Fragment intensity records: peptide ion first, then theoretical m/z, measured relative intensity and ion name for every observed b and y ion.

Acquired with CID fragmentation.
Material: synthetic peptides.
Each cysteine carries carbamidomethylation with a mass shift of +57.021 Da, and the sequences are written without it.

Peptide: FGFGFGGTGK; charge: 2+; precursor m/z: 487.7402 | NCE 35
147.113	5	y1
204.134	24	y2
205.097	279	b2
210.116	1	y5++
283.650	6	y6++
305.182	22	y3
312.161	1	y7++
352.166	207	b3
362.203	55	y4
385.695	505	y8++
409.187	124	b4
414.206	28	y9++
419.225	389	y5
556.255	154	b5
566.293	306	y6
613.277	15	b6
623.315	999	y7
670.298	8	b7
770.383	755	y8
771.346	229	b8
827.405	337	y9
828.367	117	b9

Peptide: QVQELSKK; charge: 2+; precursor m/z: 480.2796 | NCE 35
147.113	298	y1
228.134	149	b2
275.208	98	y2
302.687	120	y5++
356.193	31	b3
366.716	999	y6++
407.227	180	b7++
416.250	262	y7++
475.324	179	y4
598.320	260	b5
604.366	979	y5
685.352	154	b6
732.425	605	y6
813.446	272	b7
831.493	195	y7

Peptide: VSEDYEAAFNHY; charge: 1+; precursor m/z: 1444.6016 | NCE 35
431.177	8	b4
433.183	70	y3
580.251	258	y4
651.289	211	y5
722.326	368	y6
723.283	21	b6
794.320	43	b7
851.368	83	y7
865.357	98	b8
1012.426	115	b9
1014.432	481	y8
1126.469	117	b10
1129.458	164	y9
1258.501	97	y10
1263.528	999	b11
1345.533	55	y11

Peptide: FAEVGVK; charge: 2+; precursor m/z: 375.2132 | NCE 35
147.113	50	y1
201.639	9	y4++
219.113	554	b2
246.181	16	y2
266.160	2	y5++
301.679	3	y6++
303.203	144	y3
348.155	98	b3
402.271	217	y4
447.224	40	b4
504.245	20	b5
531.314	999	y5
602.351	524	y6
603.314	148	b6

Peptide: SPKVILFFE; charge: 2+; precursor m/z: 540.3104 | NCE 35
185.092	6	b2
263.173	1	b5++
295.129	669	y2
313.187	17	b3
319.715	1	b6++
393.250	61	b7++
412.255	32	b4
442.197	198	y3
448.268	2	y7++
466.784	439	b8++
525.340	212	b5
555.281	130	y4
638.424	305	b6
668.365	28	y5
767.434	25	y6
785.492	999	b7
895.529	12	y7
932.560	419	b8
992.582	1	y8

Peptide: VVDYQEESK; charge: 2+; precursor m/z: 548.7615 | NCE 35
199.144	167	b2
234.145	26	y2
314.171	65	b3
363.187	15	y3
392.180	1	y6++
449.693	37	y7++
477.234	22	b4
492.230	59	y4
499.227	35	y8++
605.293	29	b5
620.289	72	y5
734.336	17	b6
783.352	127	y6
863.378	37	b7
898.379	999	y7
950.410	12	b8
997.447	47	y8

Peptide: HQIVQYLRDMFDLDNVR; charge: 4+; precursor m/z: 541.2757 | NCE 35
175.119	12	y1
190.108	1	b3++
194.619	2	y3++
239.642	32	b4++
252.132	16	y4++
266.125	6	b2
274.187	29	y2
303.672	87	b5++
308.674	147	y5++
346.866	2	b8+++
366.188	75	y6++
379.209	26	b3
385.203	57	b6++
385.209	57	b9+++
388.230	193	y3
427.540	11	y10+++
439.722	20	y7++
441.745	61	b7++
477.912	105	b11+++
478.277	105	b4
503.257	482	y4
505.242	29	y8++
516.254	114	b12+++
519.796	58	b8++
553.949	83	b13+++
562.275	13	y13+++
562.756	13	y9++
577.309	59	b9++
592.291	22	b14+++
595.298	4	y14+++
606.336	41	b5
616.341	115	y5
630.305	15	b15+++
632.993	6	y15+++
640.806	24	y10++
642.830	199	b10++
663.328	25	b16+++
675.679	4	y16+++
697.348	41	y11++
716.364	192	b11++
731.368	88	y6
769.399	53	b6
773.877	999	b12++
778.880	74	y12++
830.419	54	b13++
842.909	32	y13++
878.437	10	y7
882.483	1	b7
887.933	11	b14++
892.443	1	y14++
944.954	4	b15++
994.488	1	b16++
1009.477	1	y8
1013.015	1	y16++
1038.584	1	b8
1124.504	1	y9
1153.611	1	b9
1280.605	1	y10

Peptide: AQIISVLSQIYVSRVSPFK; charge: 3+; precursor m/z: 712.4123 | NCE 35
200.103	8	b2
289.171	1	y5++
294.181	2	y2
313.187	84	b3
367.221	4	y6++
391.234	8	y3
410.737	8	y7++
426.271	31	b4
460.272	37	y8++
478.266	11	y4
513.303	12	b5
541.803	15	y9++
577.334	16	y5
598.345	15	y10++
612.372	19	b6
662.375	46	y11++
705.891	76	y12++
725.456	7	b7
733.436	5	y6
762.433	178	y13++
779.951	4	b14++
811.967	123	y14++
812.488	123	b8
829.485	11	b15++
855.483	510	y15++
873.001	4	b16++
912.025	761	y16++
919.536	6	y8
921.528	5	b17++
940.546	3	b9
968.567	999	y17++
995.062	3	b18++
1032.596	2	y18++
1053.630	5	b10
1082.599	2	y9
1195.683	2	y10
1216.694	6	b11
1315.762	1	b12
1402.794	1	b13
1410.774	1	y12
1523.858	1	y13
1558.895	1	b14

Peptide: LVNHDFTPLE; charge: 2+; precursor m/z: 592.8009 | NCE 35
213.160	6	b2
261.145	44	y2
290.148	1	b5++
327.203	6	b3
358.197	601	y3
363.682	2	b6++
414.206	4	b7++
459.245	107	y4
462.732	153	b8++
464.262	13	b4
486.725	5	y8++
519.274	362	b9++
536.259	8	y9++
579.289	12	b5
606.313	3	y5
721.340	5	y6
726.357	137	b6
827.405	999	b7
858.399	3	y7
924.457	25	b8
972.442	31	y8
1037.542	240	b9
1071.510	2	y9

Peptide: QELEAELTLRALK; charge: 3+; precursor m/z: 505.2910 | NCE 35
147.113	9	y1
166.121	4	y3++
244.171	40	y4++
258.108	40	b2
260.197	47	y2
300.713	10	y5++
331.234	20	y3
351.237	92	y6++
371.193	24	b3
407.779	353	y7++
472.300	441	y8++
487.335	300	y4
507.819	78	y9++
572.340	999	y10++
592.320	13	b10++
600.419	36	y5
627.838	156	b11++
628.882	738	y11++
684.380	95	b12++
693.404	49	y12++
700.315	41	b6
701.467	99	y6
813.399	7	b7
814.551	51	y7
943.594	5	y8

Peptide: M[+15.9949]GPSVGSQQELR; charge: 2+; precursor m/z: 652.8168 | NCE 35
205.064	9	b2
288.203	52	y2
302.117	12	b3
389.149	23	b4
409.212	1	y7++
417.246	33	y3
458.746	7	y8++
488.217	111	b5
502.262	2	y9++
545.239	63	b6
545.304	63	y4
550.788	374	y10++
579.299	21	y11++
632.271	8	b7
673.363	38	y5
760.329	107	b8
760.395	107	y6
817.416	999	y7
888.388	12	b9
916.485	98	y8
1003.517	23	y9
1017.431	28	b10
1100.569	36	y10
1130.515	26	b11
1157.591	14	y11